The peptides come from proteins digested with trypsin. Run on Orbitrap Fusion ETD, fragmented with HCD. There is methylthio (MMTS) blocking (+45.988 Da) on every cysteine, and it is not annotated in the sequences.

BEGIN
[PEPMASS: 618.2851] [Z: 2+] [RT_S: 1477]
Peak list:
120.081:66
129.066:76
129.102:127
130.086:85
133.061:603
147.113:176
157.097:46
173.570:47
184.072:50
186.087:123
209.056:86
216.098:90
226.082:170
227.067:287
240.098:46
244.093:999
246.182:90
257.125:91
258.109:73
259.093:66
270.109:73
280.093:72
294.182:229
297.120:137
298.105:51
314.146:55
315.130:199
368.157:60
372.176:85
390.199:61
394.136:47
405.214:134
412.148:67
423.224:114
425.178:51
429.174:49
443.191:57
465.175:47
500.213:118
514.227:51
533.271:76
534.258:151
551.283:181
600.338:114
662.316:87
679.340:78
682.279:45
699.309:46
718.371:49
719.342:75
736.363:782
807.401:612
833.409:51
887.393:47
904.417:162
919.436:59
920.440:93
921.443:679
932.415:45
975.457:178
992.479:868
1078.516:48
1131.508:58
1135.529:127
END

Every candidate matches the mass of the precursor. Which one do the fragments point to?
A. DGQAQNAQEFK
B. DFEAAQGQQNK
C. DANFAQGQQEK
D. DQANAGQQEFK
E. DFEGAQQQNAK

D, namely DQANAGQQEFK. Ion types: b and y; matched: 6 for A, 1 for B, 1 for C, 13 for D and 1 for E.

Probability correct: 99%
Explained peaks:
244.09	b2
992.48	y9
736.36	y6
921.44	y8
807.40	y7
227.07	b2-NH3
294.18	y2
315.13	b3
551.28	y4
975.46	y9-NH3
147.11	y1
226.08	b2-H2O
904.42	y8-NH3
534.26	y4-NH3
297.12	b3-H2O
405.21	y3-H2O
129.10	y1-H2O
186.09	AN internal
500.21	b5
423.22	y3
257.13	QQ internal
216.10	a2
662.32	y5-NH3
130.09	y1-NH3
679.34	y5
129.07	AG internal
533.27	y4-H2O
719.34	y6-NH3
258.11	QE internal
412.15	b4-NH3
120.08	imm(F)
443.19	GQQE internal
314.15	QAN internal
298.11	b3-NH3
429.17	b4
240.10	QE-H2O internal